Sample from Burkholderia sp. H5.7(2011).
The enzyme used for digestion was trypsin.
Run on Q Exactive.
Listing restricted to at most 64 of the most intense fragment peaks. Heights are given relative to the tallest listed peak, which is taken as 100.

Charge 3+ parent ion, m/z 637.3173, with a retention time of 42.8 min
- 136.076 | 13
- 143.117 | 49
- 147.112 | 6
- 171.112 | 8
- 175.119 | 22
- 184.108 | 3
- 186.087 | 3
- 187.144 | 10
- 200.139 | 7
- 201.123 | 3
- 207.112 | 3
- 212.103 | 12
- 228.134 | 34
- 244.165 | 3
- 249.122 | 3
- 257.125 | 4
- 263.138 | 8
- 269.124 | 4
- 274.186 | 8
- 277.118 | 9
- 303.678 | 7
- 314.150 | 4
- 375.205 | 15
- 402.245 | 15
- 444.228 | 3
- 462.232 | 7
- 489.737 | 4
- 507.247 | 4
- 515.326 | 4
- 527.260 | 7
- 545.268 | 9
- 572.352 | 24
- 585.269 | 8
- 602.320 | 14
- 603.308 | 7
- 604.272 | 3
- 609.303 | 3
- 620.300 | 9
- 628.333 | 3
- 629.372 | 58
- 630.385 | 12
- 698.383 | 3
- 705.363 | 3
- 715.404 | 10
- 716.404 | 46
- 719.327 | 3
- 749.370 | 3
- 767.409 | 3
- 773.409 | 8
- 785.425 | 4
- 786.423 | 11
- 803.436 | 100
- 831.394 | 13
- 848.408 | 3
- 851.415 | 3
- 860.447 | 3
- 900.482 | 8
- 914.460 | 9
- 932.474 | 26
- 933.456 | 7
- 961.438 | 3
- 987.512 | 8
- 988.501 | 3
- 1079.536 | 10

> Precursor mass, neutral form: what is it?
Applying (m/z − 1.00728) × 3 yields 1908.930 Da.

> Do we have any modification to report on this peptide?
Yes. Modification entry: carbamidomethylation on the N-terminus.

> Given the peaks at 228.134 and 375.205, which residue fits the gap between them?
The separation is 147.071, consistent with phenylalanine (F) at residue mass 147.068.

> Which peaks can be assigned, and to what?
* 175.119 = y1 +R
* 274.186 = y2 +V
* 402.245 = y3 +Q
* 515.326 = y4 +I
* 572.352 = y5 +G
* 629.372 = y6 +G
* 716.404 = y7 +S
* 803.436 = y8 +S
* 932.474 = y9 +E
* 1079.536 = y10 +F
* 171.112 = b1 +[Carbamidomethyl]-I
* 228.134 = b2 +G
* 375.205 = b3 +F
* 462.232 = b4 +S
* 620.300 = b6 +TG
* 831.394 = b8 +PN
* 698.383 = y7-H2O
* 785.425 = y8-H2O
* 914.460 = y9-H2O
* 444.228 = b4-H2O
* 545.268 = b5-H2O
* 961.438 = b9-NH3
* 143.117 = a1
* 200.139 = a2
* 184.108 = internal PN-CO
* 212.103 = internal PN
* 249.122 = internal FE-CO
* 269.124 = internal GPN
* 277.118 = internal FE

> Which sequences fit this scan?
[Carbamidomethyl]-IGFSTGPNFESSGGIQVR, 85%